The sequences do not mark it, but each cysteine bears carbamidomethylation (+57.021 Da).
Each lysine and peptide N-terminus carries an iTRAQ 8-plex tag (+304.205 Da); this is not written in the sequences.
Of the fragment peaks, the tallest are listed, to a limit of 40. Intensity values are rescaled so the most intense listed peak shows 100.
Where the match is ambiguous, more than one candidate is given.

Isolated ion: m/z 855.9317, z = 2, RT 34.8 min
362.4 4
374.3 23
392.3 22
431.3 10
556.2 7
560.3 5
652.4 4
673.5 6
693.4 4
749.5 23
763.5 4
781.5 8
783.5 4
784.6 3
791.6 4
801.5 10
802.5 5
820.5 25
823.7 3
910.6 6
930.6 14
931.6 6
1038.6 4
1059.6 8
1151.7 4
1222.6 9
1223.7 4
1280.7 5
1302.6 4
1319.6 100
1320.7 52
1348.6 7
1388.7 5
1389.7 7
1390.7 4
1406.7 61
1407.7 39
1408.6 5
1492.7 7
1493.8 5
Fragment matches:
392.3  b1+
431.3  y3+
560.3  y4+
652.4  b3+
673.5  y5+
763.5  b4-H2O+
781.5  b4+
783.5  y6-H2O+
801.5  y6+
802.5  y6+ 13C
910.6  b5+
930.6  y7+
931.6  y7+ 13C
1038.6  b6+
1059.6  y8+
1151.7  b7+
1222.6  y9+
1223.7  y9+ 13C
1280.7  b8+
1302.6  y10-NH3+
1319.6  y10+
1320.7  y10+ 13C
Proposed peptide: SPYEEQLEQQR
How sure: 0.99
Not ruled out: none found
Formula: C66[13C]7H115N20[15N]O26; Monoisotopic mass: 1709.8527 Da; Intensity explained: 55%; Measured neutral mass: 1709.849 Da; Order not shown by the fragments: Q9-R11

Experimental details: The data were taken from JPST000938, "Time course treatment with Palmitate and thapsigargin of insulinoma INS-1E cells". The specimen is from Rattus rattus. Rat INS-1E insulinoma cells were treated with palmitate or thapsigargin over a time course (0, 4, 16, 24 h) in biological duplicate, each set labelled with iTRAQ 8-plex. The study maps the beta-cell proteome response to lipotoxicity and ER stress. Conditions of this sample: material: INS-1E insulinoma cells; strain: INS-1E. The proteins were cleaved with trypsin. Note that the data were acquired on LTQ Orbitrap Velos with CID fragmentation. Fragment m/z values are accurate only to about 0.5.